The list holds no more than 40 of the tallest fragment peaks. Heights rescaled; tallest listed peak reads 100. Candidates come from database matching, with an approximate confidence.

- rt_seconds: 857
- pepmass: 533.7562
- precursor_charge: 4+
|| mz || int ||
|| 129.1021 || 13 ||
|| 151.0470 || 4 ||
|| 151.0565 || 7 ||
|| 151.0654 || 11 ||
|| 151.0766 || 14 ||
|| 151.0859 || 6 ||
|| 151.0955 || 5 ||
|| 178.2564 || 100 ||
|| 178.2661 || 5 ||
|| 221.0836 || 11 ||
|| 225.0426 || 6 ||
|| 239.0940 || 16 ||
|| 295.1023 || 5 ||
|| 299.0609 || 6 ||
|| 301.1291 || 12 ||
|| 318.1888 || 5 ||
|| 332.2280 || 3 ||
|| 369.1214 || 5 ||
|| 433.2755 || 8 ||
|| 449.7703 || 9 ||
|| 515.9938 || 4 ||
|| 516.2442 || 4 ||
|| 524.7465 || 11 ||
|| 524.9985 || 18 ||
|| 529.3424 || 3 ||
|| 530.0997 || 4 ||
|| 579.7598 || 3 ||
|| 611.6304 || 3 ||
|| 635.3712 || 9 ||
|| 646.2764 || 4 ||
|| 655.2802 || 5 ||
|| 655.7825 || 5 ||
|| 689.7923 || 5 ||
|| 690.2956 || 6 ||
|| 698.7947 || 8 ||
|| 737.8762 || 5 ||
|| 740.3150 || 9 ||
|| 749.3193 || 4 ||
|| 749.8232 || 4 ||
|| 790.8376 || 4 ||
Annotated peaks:
y(1)-H2O: 129.1021
b(2): 301.1291
b(2)^2: 151.0654
b(14)-H2O^2: 740.3150
y(6): 635.3712
b(13)^2: 698.7947
y(4): 433.2755
b(13)-H2O^2 M+1: 690.2956
y(14)^2: 737.8762
y(6)^2: 318.1888
b(12)^2 M+1: 655.7825
b(12)^2: 655.2802
b(13)-H2O^2: 689.7923
b(15)-H2O^2: 790.8376
b(14)^2 M+1: 749.8232
b(12)-H2O^2: 646.2764
b(14)^2: 749.3193
y(3): 332.2280
Best hit: YHGDGQSYRGTSSTTTTGKK [good]
Molecular formula: C88H138N28O34; Intensity explained: 32%; Bonds covered: 7 of 19; Protein match: Plasminogen (PLG, P00747); Residues whose order the peaks leave open: Y1-H2, G3-Q6, S7-S12, G18-K20

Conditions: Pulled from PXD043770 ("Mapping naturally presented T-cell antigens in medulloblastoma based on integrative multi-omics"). The sample was taken from Homo sapiens. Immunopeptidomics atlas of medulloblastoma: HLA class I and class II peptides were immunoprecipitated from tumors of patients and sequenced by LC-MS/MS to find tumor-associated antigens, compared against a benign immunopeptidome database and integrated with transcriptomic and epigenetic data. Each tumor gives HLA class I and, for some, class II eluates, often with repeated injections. Sample conditions: material: brain tumor tissue; clinical group: medulloblastoma; extract: HLA class II immunoprecipitation (Tü39 and L243). The experiment did not involve protease digestion of the sample. Mass spectrometer: Orbitrap Fusion Lumos. Fragmentation method: HCD.